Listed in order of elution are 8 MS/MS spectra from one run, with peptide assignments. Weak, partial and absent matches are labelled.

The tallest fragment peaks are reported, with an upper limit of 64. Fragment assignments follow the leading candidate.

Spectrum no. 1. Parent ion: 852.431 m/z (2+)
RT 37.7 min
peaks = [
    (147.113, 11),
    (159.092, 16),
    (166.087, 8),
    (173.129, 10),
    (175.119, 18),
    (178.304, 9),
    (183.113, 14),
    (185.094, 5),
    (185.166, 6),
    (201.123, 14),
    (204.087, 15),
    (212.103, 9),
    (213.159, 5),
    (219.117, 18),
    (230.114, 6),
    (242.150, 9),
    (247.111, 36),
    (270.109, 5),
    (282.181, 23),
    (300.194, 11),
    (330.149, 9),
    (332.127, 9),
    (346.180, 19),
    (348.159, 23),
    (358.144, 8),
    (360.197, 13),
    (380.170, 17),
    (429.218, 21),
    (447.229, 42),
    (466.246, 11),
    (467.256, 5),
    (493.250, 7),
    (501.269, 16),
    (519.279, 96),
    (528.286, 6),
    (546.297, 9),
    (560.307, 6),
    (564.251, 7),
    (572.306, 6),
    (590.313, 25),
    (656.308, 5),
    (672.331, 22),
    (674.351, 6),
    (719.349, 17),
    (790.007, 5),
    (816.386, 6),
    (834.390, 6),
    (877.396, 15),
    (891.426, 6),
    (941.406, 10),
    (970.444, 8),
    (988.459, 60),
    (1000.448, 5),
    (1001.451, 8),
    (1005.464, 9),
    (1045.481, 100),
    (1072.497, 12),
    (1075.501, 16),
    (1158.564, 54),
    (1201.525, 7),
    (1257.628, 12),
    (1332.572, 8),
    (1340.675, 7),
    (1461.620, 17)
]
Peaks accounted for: none made
Potential peptides: unidentified

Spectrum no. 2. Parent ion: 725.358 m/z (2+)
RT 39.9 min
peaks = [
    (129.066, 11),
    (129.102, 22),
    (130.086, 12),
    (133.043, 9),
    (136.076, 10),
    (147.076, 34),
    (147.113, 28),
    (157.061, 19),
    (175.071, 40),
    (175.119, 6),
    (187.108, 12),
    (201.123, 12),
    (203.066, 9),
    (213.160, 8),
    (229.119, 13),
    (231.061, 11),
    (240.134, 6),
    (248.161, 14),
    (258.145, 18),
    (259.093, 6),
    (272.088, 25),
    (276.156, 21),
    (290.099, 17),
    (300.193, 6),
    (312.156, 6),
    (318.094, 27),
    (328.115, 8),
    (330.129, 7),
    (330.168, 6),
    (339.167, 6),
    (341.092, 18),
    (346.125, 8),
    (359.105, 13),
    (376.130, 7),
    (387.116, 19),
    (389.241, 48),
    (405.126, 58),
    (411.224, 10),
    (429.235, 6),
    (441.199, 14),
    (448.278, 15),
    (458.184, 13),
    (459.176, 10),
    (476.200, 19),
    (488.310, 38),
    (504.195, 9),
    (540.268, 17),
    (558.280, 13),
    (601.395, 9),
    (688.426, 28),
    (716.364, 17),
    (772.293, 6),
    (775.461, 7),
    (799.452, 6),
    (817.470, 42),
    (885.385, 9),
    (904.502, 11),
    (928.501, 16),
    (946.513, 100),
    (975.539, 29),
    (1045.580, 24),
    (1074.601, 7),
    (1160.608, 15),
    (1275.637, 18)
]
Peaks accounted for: none made
Potential peptides: no reliable match

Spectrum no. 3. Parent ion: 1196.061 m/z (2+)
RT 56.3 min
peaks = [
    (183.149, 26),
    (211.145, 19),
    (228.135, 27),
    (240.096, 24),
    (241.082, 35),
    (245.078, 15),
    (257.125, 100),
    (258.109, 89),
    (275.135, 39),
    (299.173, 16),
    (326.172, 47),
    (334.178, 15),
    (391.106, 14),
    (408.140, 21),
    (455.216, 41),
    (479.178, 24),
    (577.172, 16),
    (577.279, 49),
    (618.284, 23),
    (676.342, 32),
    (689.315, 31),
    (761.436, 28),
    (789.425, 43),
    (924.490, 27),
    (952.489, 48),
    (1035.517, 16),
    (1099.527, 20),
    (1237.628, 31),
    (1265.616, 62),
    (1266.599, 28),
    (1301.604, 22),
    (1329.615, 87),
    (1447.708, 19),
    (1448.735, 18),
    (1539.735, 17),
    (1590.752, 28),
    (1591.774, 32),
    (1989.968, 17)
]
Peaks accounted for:
275.135 y2
577.279 b5
676.342 b6
789.425 b7
952.489 b8
1099.527 b9
1329.615 b11
257.125 y2-H2O
258.109 y2-NH3
1265.616 b11-CH4SO
761.436 a7
924.490 a8
299.173 int(AVQ)
326.172 int(PID)
334.178 int(YAV)
408.140 int(DEY)
455.216 int(EPID)
479.178 int(DEYA)
689.315 int(PIDEYA)
Potential peptides:
1) SRGFEVLYM[Oxidation]TEPIDEYAVQQ (0.90)
Matched intensity: 66%

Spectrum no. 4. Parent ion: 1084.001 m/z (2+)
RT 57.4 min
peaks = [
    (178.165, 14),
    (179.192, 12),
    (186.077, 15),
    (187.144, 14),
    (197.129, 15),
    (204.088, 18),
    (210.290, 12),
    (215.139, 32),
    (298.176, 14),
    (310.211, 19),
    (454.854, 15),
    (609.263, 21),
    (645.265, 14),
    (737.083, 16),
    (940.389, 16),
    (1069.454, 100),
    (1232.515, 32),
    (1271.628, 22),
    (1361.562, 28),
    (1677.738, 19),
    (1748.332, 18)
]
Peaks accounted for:
609.263 y5
1069.454 y9
1232.515 y10
1361.562 y11
215.139 b2
197.129 b2-H2O
310.211 b3-H2O
187.144 a2
Potential peptides:
1) LTLTYDVEYPESFSEN[Deamidated]MK (0.75)

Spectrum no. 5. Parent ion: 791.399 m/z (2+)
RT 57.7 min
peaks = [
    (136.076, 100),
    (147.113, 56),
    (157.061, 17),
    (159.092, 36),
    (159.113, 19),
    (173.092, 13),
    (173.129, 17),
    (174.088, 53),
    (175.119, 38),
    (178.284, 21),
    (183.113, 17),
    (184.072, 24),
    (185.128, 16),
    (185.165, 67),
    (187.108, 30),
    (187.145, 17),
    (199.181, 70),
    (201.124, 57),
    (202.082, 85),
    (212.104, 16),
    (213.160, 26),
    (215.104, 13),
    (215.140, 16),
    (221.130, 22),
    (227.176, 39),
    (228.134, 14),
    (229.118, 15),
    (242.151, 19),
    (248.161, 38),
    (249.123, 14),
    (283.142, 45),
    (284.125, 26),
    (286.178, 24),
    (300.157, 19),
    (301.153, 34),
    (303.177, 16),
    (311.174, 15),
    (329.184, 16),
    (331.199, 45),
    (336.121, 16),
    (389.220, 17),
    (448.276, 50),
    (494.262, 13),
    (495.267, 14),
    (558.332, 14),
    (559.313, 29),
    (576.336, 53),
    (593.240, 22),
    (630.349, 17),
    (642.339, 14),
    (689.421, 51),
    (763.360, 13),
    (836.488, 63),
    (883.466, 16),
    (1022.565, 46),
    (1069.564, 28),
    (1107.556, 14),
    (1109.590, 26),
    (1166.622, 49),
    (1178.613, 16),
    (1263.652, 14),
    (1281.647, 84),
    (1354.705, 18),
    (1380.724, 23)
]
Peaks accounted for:
147.113 y1
248.161 y2
448.276 y4
576.336 y5
689.421 y6
836.488 y7
1022.565 y8
1109.590 y9
1166.622 y10
1281.647 y11
1380.724 y12
202.082 b2
301.153 b3
559.313 y5-NH3
184.072 b2-H2O
283.142 b3-H2O
284.125 b3-NH3
174.088 a2
159.113 int(SV-CO)
173.129 int(SL-CO)
183.113 int(SL-H2O)
187.108 int(SV)
187.145 int(LT-CO)
201.124 int(SL)
215.104 int(VN[Deamidated])
215.140 int(LT)
242.151 int(IQ)
311.174 int(IQS-H2O)
329.184 int(IQS)
389.220 int(FIQ)
159.092 imm(W)
Potential peptides:
1) NSVN[Deamidated]GSWFIQSLTK (0.99)
Matched intensity: 58%

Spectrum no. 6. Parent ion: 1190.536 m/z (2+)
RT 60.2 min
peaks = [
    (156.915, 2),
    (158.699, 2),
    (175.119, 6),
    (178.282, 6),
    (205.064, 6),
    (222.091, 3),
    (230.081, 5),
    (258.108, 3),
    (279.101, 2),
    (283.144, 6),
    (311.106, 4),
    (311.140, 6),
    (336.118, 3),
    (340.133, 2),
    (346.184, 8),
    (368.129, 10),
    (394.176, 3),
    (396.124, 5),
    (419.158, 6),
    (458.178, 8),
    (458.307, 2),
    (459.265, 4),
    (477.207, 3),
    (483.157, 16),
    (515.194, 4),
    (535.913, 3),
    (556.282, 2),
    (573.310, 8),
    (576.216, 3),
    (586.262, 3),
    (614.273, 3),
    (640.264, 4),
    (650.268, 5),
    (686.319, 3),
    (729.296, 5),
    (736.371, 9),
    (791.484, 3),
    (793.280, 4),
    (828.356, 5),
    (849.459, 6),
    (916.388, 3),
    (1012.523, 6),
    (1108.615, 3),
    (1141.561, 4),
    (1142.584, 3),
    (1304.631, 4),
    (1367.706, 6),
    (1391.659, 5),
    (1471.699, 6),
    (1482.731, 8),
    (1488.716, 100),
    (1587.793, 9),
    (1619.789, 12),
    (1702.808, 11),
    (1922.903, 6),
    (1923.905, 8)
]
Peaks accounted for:
175.119 y1
346.184 y3
459.265 y4
573.310 y5
736.371 y6
849.459 y7
1012.523 y8
1141.561 y9
1304.631 y10
1391.659 y11
1488.716 y12
1587.793 y13
1702.808 y14
1922.903 y16
311.140 b2
458.178 b3
515.194 b4
793.280 b6
556.282 y5-NH3
1471.699 y12-NH3
394.176 b3-CH4SO
828.356 b7-CH4SO
283.144 a2
205.064 int(M[Oxidation]G)
311.106 int(YM[Oxidation])
336.118 int(GYN[Deamidated])
368.129 int(YM[Oxidation]G)
483.157 int(M[Oxidation]GYN[Deamidated])
640.264 int(PSYEY)
1923.905 y16 13C
Potential peptides:
1) FYM[Oxidation]GYN[Deamidated]VPSYEYLYNLGNR (0.99)
Matched intensity: 72%

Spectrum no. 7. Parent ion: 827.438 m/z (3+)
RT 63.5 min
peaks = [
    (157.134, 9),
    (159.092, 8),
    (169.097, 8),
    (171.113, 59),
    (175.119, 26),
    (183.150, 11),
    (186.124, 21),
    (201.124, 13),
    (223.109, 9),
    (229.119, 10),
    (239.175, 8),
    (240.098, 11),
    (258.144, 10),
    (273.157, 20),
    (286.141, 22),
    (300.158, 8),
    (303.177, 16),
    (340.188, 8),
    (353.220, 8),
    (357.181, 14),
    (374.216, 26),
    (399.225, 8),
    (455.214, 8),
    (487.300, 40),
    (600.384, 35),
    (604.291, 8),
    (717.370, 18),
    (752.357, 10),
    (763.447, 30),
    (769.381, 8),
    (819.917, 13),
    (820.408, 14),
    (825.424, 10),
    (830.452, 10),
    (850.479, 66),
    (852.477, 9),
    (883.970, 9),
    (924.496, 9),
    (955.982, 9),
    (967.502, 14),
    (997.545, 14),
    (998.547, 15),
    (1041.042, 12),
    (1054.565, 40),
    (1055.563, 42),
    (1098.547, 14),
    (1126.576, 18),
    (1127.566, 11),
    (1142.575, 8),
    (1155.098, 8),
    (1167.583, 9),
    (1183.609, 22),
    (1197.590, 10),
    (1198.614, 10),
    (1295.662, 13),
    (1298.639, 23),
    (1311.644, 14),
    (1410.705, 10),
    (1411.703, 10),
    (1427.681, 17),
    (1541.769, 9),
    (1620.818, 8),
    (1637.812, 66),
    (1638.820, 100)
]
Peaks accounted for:
175.119 y1
1126.576 y20 2+
717.370 b7
830.452 b8
967.502 b9
825.424 b15 2+
286.141 y5-NH3 2+
1055.563 y9-H2O
1167.583 y21-NH3 2+
Potential peptides:
1) KVTPSM[Oxidation]GIHVQDPRSIELANDR selected as M+1 (0.30)
2) AVLDSVEEGLMLEPHKLEASRR selected as M+1 (0.30)

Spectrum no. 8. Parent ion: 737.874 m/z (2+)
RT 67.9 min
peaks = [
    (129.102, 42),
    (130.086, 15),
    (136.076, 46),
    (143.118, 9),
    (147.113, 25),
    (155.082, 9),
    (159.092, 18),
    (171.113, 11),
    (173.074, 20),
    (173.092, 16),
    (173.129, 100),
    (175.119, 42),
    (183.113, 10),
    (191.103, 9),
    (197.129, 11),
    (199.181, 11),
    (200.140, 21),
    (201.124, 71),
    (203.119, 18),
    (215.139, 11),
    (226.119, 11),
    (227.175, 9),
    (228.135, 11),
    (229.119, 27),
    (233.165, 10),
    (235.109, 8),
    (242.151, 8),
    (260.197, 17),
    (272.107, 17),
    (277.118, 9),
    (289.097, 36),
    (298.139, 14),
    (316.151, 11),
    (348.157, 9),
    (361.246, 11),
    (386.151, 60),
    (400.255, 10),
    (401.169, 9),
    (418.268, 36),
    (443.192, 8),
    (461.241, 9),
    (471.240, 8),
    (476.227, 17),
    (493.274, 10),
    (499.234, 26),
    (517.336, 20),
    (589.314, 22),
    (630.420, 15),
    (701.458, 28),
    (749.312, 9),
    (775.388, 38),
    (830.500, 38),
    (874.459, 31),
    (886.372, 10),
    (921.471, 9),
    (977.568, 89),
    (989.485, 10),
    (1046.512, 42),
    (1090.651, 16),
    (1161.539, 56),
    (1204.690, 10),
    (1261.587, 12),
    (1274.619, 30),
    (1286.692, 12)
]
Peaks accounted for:
175.119 y1
476.227 y3
589.314 y4
775.388 y5
874.459 y6
989.485 y7
1046.512 y8
1161.539 y9
1274.619 y10
201.124 b2
183.113 b2-H2O
173.129 a2
401.169 int(LN[Deamidated]GN[Deamidated])
159.092 imm(W)
Potential peptides:
1) SLLN[Deamidated]GN[Deamidated]VWLWDR (0.99)
Matched intensity: 35%

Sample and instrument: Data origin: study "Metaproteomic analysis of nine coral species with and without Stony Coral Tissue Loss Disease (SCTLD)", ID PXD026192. Experimental condition: organism: Pseudodiploria clivosa; material: coral nubbin (tissue with skeleton). enzyme=trypsin. Measurements were performed with Orbitrap Fusion Lumos as the instrument.